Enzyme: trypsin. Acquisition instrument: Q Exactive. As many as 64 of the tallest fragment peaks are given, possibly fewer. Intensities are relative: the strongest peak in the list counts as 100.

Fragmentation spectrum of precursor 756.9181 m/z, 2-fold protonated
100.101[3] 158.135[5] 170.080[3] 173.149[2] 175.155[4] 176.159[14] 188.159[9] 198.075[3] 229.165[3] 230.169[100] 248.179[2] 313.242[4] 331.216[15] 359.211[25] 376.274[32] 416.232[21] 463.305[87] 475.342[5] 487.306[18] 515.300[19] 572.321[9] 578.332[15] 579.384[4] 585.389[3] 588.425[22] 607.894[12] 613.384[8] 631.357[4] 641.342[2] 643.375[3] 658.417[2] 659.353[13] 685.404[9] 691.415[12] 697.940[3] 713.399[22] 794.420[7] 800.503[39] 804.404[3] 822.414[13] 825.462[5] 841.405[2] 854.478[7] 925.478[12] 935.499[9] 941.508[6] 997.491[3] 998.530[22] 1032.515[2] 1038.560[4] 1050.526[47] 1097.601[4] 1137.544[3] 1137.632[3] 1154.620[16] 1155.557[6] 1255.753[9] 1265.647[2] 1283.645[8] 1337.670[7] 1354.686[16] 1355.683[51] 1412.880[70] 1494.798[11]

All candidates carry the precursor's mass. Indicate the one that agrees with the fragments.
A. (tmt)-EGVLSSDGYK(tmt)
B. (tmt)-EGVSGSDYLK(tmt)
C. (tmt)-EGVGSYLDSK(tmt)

The answer is C. Matched ions (b and y): 8 for A, 10 for B and 17 for C.

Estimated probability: 0.99
Ions assigned: 230.169: tag ion; 463.305: y(2); 1050.526: b(8); 376.274: y(1); 359.211: b(1); 998.530: y(7); 416.232: b(2); 515.300: b(3); 487.306: a(3); 1154.620: y(9); 578.332: y(3); 331.216: a(1); 822.414: b(6); 659.353: b(5); 691.415: y(4); 572.321: b(4); 935.499: b(7); 854.478: y(5); 794.420: a(6); 941.508: y(6); 631.357: a(5); 1097.601: y(8); 804.404: b(6)-H2O; 641.342: b(5)-H2O; 1032.515: b(8)-H2O